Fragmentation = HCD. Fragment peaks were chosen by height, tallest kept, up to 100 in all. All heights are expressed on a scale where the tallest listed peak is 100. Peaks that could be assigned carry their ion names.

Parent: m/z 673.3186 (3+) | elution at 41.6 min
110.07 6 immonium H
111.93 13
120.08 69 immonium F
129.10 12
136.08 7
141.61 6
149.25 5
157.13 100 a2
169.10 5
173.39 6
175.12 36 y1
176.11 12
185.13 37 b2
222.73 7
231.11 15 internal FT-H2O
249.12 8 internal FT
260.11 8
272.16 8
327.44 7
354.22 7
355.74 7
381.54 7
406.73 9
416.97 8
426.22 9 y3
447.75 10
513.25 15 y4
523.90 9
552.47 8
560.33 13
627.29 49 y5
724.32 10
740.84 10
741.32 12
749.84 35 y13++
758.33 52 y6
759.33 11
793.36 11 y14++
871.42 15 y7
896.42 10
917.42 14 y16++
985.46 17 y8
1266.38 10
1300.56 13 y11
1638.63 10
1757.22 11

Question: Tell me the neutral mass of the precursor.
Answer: Neutral mass = 3 × (m/z − 1.00728) = 2016.934 Da.

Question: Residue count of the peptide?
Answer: 18 residues long.

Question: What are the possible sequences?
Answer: AIFTSPTGEENLMNSNHR [99%]

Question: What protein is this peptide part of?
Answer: Trafficking kinesin-binding protein 2 (TRAK2, O60296), residues 7 to 24.